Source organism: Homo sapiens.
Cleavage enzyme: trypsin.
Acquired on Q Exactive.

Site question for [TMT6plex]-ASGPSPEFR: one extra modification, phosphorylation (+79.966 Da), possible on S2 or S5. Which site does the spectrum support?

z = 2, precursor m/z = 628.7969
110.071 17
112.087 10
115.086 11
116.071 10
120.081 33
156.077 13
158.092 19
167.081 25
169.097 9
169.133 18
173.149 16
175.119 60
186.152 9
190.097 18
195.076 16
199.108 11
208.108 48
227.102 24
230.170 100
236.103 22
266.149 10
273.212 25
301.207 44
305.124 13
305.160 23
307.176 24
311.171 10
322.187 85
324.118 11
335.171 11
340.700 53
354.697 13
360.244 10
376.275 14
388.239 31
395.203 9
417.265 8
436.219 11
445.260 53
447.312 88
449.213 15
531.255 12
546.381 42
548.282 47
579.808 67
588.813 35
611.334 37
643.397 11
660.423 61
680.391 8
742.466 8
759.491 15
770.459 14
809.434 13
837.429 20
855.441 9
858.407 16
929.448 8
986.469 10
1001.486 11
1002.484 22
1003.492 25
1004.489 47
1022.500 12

b2 at 388.239 and b3 at 445.260 can be matched with the modification on S5, but not with it on S2. It sits on S5: [TMT6plex]-ASGPS[Phospho]PEFR.

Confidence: 0.99
Fragment annotation: 112.087 = immonium R-NH3 | 120.081 = immonium F | 158.092 = y1-NH3 | 175.119 = y1 | 230.170 = whole tag | 273.212 = a1 | 301.207 = b1 | 305.160 = y2-NH3 | 322.187 = y2 | 360.244 = a2 | 388.239 = b2 | 417.265 = a3 | 445.260 = b3 | 531.255 = y4-NH3 | 548.282 = y4 | 579.808 = precursor-H3PO4++ | 611.334 = b5-H3PO4 | 837.429 = b7-H3PO4 | 858.407 = y8-H3PO4